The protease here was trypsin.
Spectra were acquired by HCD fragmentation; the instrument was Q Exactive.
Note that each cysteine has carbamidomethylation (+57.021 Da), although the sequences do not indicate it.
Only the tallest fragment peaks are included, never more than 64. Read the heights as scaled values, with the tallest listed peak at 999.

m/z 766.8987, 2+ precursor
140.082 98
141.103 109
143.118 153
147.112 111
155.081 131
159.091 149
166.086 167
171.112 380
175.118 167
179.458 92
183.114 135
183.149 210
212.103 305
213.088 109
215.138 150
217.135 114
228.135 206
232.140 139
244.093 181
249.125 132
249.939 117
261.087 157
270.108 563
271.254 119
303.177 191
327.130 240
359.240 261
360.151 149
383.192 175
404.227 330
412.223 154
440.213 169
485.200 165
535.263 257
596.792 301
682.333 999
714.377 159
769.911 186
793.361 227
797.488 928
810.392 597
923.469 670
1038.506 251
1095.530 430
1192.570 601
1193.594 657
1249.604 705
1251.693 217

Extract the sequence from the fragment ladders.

Precursor (2+) at m/z 766.8987: neutral mass 1531.783 Da.

Take water plus a proton (19.018) as the start and read the y series from the C-terminus:
y1 175.118: +156.100 = R
y2 232.140: +57.022 = G
y3 303.177: +71.037 = A
y4 404.227: +101.050 = T
y5 535.263: +131.036 = M
y6 682.333: +147.070 = F
y7 810.392: +128.059 = Q
y8 923.469: +113.077 = L/I
y9 1038.506: +115.037 = D
y10 1095.530: +57.024 = G
y11 1192.570: +97.040 = P
y12 1249.604: +57.034 = G
From the final y ion to the full peptide (MH+): 283.19 = a gap of unknown composition

These singly charged ions give only part of the sequence: [283.19]GPGDLQFMTAGR. L stands for leucine or isoleucine, which have the same mass.

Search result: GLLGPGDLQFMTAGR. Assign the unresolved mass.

- GLL: calculated 283.190, observed 283.19
Its calculated mass is 1531.782 Da, and the precursor gives 1531.783.

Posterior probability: 99%
What each peak is: 143.12 -> a2 | 155.08 -> int(GP) | 171.11 -> b2 | 175.12 -> y1 | 212.10 -> int(GPG) | 232.14 -> y2 | 270.11 -> int(PGD) | 303.18 -> y3 | 327.13 -> int(GPGD) | 383.19 -> int(PGDL) | 404.23 -> y4 | 535.26 -> y5 | 596.79 -> y11(2+) | 682.33 -> y6 | 793.36 -> y7-NH3 | 810.39 -> y7 | 923.47 -> y8 | 1038.51 -> y9 | 1095.53 -> y10 | 1192.57 -> y11 | 1249.60 -> y12